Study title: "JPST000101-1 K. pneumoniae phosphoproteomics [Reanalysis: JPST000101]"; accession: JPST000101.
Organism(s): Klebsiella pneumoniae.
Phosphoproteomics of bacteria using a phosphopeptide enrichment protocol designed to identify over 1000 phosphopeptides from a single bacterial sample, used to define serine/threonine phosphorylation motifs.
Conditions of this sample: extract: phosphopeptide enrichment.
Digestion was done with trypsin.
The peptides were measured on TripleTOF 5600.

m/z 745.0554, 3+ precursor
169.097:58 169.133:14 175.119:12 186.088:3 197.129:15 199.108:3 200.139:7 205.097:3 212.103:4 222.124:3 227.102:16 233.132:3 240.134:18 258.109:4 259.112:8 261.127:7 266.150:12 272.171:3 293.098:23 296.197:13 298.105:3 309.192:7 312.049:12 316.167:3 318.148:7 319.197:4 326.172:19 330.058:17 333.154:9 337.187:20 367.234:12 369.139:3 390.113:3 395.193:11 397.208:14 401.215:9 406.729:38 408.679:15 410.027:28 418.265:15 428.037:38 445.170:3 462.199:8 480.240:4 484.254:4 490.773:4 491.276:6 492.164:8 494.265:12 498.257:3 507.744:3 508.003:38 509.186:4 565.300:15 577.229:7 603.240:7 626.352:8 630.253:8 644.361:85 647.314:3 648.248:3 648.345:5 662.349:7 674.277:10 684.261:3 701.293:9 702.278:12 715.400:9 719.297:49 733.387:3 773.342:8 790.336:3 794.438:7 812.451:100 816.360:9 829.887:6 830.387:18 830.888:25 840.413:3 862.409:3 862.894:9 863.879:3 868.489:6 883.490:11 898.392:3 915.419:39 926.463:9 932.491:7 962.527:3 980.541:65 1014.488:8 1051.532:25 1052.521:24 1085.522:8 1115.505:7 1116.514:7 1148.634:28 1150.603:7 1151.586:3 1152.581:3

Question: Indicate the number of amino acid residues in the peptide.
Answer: 23 residues long.

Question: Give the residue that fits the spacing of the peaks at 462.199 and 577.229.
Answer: The step is 115.030; aspartate (D) has residue mass 115.027 and matches it.

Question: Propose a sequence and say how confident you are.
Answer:
- FGQEDAAPVVAPAPAPAPEVATK: confident

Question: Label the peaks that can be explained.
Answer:
812.45 y8
644.36 y6
980.54 y10
169.10 int. AP
719.30 b7
915.42 b9
406.73 y8(2+)
1148.63 y12
337.19 int. APAP
326.17 int. PEV
240.13 int. AAP
227.10 int. PE
418.27 y4
565.30 int. PAPEVA
197.13 int. PV
169.13 int. PV-CO
397.21 int. APEV
296.20 int. PVV
702.28 b7-NH3
266.15 int. PAP
367.23 int. APVV
395.19 int. PAPE
883.49 y9
701.29 b7-H2O
333.15 b3
715.40 y7
816.36 b8
1014.49 b10
1085.52 b11
626.35 y6-H2O
462.20 b4
630.25 b6-H2O
794.44 y8-H2O
577.23 b5
258.11 int. QE
490.77 y10(2+)
319.20 y3
205.10 b2
186.09 int. GQ
898.39 b9-NH3
445.17 b4-NH3
199.11 int. PE-CO
962.53 y10-H2O
498.26 int. PEVAT